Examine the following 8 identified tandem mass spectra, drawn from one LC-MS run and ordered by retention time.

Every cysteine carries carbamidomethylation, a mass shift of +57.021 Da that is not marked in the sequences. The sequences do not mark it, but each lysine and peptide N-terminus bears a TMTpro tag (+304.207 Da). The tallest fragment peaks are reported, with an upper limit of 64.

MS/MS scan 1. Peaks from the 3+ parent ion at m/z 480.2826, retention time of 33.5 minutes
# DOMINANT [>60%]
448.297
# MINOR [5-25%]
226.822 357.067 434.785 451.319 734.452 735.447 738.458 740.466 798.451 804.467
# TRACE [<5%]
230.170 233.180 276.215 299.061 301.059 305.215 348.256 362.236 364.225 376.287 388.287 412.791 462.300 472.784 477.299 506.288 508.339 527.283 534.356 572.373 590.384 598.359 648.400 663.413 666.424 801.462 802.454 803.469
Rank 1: ATLHNM(ox)K
Certainty: 0.90
Mods: oxidation on M6; Matched intensity: 11%
Interpreted peaks:
ion	m/z
y1	451.32
y2	598.36
b2	477.30
b3	590.38
b4 2+	364.23
y2-CH4SO	534.36
y3-CH4SO	648.40
b3-H2O	572.37
a1	348.26
intact tag	305.22

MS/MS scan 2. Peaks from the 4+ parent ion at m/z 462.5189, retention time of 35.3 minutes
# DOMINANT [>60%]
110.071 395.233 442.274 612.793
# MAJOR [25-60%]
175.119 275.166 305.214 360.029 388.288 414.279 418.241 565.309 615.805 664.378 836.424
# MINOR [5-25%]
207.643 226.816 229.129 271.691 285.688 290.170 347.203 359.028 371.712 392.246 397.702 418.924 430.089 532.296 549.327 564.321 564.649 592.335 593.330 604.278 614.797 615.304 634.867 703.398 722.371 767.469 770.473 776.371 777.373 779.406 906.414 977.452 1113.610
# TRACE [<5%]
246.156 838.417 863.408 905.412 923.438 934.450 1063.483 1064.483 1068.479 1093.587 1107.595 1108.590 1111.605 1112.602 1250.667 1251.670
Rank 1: HHKGDVFATAR
Certainty: 0.99
Mods: only the fixed ones; Matched intensity: 52%
Interpreted peaks:
ion	m/z
y1	175.12
y2	246.16
y3	347.20
y4	418.24
y5	565.31
y6	664.38
y7	779.41
y8	836.42
y9 2+	634.87
y10 2+	703.40
b1	442.27
b2 2+	290.17
b5 3+	395.23
y2-NH3	229.13
a1	414.28
immonium H	110.07
intact tag	305.21

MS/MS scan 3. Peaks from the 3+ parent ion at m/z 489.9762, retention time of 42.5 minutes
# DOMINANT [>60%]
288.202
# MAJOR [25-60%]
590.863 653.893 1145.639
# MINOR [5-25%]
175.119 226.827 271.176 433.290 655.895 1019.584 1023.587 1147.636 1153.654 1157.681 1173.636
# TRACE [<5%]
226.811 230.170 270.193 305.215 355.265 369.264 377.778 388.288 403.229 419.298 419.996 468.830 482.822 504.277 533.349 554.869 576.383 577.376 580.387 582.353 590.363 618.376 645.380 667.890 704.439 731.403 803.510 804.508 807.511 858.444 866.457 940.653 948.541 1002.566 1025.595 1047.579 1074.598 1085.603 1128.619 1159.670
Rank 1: KQVTDLR
Certainty: 0.99
Mods: only the fixed ones; Matched intensity: 47%
Interpreted peaks:
ion	m/z
y1	175.12
y2	288.20
y3	403.23
y4	504.28
y6	731.40
b1 2+	369.26
b2 2+	433.29
b3 2+	482.82
b4 2+	533.35
b5 2+	590.86
y2-H2O	270.19
y2-NH3	271.18
b5-NH3 2+	582.35
intact tag	305.22

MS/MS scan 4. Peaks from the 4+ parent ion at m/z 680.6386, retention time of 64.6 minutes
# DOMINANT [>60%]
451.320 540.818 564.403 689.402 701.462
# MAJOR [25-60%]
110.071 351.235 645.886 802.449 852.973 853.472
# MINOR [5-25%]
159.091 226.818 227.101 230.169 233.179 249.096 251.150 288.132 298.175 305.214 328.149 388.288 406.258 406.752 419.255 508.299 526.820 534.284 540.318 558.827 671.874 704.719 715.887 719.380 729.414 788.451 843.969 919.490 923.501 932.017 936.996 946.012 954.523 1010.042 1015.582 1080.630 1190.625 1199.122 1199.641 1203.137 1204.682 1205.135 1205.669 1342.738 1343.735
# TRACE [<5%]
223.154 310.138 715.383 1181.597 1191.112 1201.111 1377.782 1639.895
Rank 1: NDNKPLSPETWQHLK
Certainty: 0.99
Mods: only the fixed ones; Matched intensity: 79%
Interpreted peaks:
ion	m/z
y1	451.32
y2	564.40
y3	701.46
y3 2+	351.24
y5 2+	508.30
y6 2+	558.83
y8	1342.74
y8 2+	671.87
b1	419.26
b2	534.28
b4	1080.63
b4 2+	540.82
b6 2+	645.89
b7 2+	689.40
b9 2+	802.45
b10 2+	852.97
b11 2+	946.01
b12 2+	1010.04
b13 3+	719.38
y4-NH3 2+	406.75
b10-H2O 2+	843.97
internal-HL-CO	223.15
internal-PE	227.10
internal-HL	251.15
internal-TW	288.13
internal-PLS	298.18
internal-PET-H2O	310.14
internal-PET	328.15
immonium H	110.07
immonium W	159.09
intact tag	305.21
b10 2+ isotope	853.47
y8 isotope	1343.74

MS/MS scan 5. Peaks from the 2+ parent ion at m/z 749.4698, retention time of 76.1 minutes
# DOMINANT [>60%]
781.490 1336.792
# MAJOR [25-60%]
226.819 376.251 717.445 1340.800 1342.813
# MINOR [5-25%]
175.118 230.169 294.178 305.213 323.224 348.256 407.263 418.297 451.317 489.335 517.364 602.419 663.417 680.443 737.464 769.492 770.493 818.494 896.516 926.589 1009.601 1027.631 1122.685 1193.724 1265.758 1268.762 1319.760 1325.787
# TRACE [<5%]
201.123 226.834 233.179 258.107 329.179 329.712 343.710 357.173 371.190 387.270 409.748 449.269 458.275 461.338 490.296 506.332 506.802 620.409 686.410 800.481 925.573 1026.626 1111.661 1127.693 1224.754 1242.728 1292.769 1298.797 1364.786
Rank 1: AIIDTPPVLVR
Certainty: 0.99
Mods: only the fixed ones; Matched intensity: 48%
Interpreted peaks:
ion	m/z
y1	175.12
y3	387.27
y6	680.44
y7	781.49
y8	896.52
y9	1009.60
y10	1122.69
b1	376.25
b2	489.34
b3	602.42
b4	717.45
b5	818.49
b8	1111.66
b9	1224.75
y6-NH3	663.42
b5-H2O	800.48
a1	348.26
a2	461.34
internal-PPV	294.18
internal-PPVL	407.26
internal-PPVLV	506.33
intact tag	305.21

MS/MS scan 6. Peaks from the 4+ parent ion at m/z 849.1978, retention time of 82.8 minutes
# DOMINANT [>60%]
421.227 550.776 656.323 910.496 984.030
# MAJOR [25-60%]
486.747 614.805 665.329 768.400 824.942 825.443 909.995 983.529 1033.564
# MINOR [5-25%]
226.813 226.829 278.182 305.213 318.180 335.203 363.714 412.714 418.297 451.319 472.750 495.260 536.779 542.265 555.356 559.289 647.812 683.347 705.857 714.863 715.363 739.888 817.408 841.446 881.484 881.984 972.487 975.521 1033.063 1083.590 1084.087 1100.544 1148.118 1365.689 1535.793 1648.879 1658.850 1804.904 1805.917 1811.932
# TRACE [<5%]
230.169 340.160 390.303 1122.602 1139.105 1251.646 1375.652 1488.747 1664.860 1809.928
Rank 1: IHNGDMQQTVFGILGINEEEQREK
Certainty: 0.99
Mods: only the fixed ones; Matched intensity: 87%
Interpreted peaks:
ion	m/z
y1	451.32
y6	1122.60
y7	1251.65
y8	1365.69
y8 2+	683.35
y9 2+	739.89
y10	1535.79
y10 2+	768.40
y11	1648.88
y11 2+	824.94
y12 2+	881.48
y13 2+	910.00
y14 2+	983.53
y15 2+	1033.06
y16 2+	1083.59
y23 2+	1488.75
b1	418.30
b2	555.36
b2 2+	278.18
b3 2+	335.20
b4 2+	363.71
b5	841.45
b5 2+	421.23
b6	972.49
b6 2+	486.75
b7	1100.54
b7 2+	550.78
b8 2+	614.81
b9 2+	665.33
b10 2+	714.86
y17-NH3 2+	1139.11
b5-NH3 2+	412.71
b7-NH3 2+	542.27
b9-H2O 2+	656.32
b10-H2O 2+	705.86
a1	390.30
internal-FGI	318.18
intact tag	305.21
b10 2+ isotope	715.36
y11 2+ isotope	825.44
y12 2+ isotope	881.98
y13 2+ isotope	910.50
y14 2+ isotope	984.03
y15 2+ isotope	1033.56
y16 2+ isotope	1084.09

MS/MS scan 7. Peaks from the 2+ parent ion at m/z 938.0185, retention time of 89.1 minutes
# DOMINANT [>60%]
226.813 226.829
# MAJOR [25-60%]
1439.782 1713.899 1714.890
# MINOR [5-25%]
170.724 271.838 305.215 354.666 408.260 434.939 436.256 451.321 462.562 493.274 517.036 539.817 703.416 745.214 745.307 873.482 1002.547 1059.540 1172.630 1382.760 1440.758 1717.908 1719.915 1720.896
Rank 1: MGPILGELQELSQR
Certainty: 0.90
Mods: only the fixed ones; Matched intensity: 27%
Interpreted peaks:
ion	m/z
y7	873.48
y9	1059.54
y10	1172.63
y12	1382.76
y13	1439.78
b1	436.26
b2	493.27
b4	703.42
b7	1002.55
a1	408.26
intact tag	305.22

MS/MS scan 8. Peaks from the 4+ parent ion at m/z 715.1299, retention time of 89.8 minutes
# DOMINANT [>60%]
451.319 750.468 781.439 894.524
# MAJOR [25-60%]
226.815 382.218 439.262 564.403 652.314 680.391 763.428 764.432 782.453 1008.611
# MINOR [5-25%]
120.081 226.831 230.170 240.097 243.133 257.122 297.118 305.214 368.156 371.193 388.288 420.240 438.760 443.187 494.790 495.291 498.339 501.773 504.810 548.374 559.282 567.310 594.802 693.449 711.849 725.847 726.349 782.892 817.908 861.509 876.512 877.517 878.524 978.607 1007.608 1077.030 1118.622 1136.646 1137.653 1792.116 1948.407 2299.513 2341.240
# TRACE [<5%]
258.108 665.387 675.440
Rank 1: EFGINHDADFLAMNPNGLVPLLR
Certainty: 0.90
Mods: only the fixed ones; Matched intensity: 14%
Interpreted peaks:
ion	m/z
y4	498.34
y9	978.61
b6 2+	501.77
b7 2+	559.28
b8 2+	594.80
b9 2+	652.31
b10 2+	725.85
b12 2+	817.91
immonium F	120.08
intact tag	305.21
b10 2+ isotope	726.35
Apparently also in the isolation window: DFLTLLEQQGELK/3 at m/z 714.75, with y1 451.32, y2 564.40, b2 567.31, b3 680.39, y3 693.45, y4 750.47, b4 781.44, y5 878.52, b5 894.52, b6 1007.61, b7 1136.65

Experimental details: Proteins were digested with trypsin. The measurements were made on Orbitrap Fusion Lumos.